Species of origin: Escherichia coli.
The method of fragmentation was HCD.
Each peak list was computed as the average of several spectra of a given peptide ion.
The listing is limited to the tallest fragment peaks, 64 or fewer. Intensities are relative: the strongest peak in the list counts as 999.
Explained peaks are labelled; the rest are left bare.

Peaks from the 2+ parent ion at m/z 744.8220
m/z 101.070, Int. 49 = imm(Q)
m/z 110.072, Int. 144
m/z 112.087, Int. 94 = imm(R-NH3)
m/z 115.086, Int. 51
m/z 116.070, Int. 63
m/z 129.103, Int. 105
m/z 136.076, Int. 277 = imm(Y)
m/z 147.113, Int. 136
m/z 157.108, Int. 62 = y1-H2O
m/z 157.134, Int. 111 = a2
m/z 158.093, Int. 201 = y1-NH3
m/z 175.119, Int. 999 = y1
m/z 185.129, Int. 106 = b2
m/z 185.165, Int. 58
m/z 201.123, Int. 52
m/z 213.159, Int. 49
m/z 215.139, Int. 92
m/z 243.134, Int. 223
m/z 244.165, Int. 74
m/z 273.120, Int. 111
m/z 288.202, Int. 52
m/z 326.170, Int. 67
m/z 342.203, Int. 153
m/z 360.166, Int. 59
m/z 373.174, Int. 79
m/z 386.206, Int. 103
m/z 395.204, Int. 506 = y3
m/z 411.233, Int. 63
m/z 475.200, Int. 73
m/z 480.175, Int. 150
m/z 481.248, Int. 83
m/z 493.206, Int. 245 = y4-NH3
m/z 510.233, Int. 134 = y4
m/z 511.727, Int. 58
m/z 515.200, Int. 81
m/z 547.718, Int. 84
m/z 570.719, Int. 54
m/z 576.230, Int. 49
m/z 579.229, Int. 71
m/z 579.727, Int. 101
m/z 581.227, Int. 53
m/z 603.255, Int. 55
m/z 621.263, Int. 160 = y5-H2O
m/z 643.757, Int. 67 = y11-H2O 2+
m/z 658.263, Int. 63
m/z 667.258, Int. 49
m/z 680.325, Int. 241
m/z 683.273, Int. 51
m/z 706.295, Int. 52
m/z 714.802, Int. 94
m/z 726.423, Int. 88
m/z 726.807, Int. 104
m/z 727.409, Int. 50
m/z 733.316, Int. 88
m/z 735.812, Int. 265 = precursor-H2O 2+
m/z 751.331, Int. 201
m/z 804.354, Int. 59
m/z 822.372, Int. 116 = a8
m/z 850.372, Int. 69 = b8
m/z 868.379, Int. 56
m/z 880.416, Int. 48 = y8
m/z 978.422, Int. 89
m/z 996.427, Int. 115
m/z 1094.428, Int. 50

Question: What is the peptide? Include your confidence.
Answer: IAEQEGIAEDGYR and a potassium ion in place of a proton (+37.956 Da), position not fixed by the fragments (prob. 0.99)

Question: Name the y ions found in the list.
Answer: y1, y3, y4 and y8.

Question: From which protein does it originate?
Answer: Purine nucleoside phosphoramidase (hinT, P0ACE7), residues 72 to 84.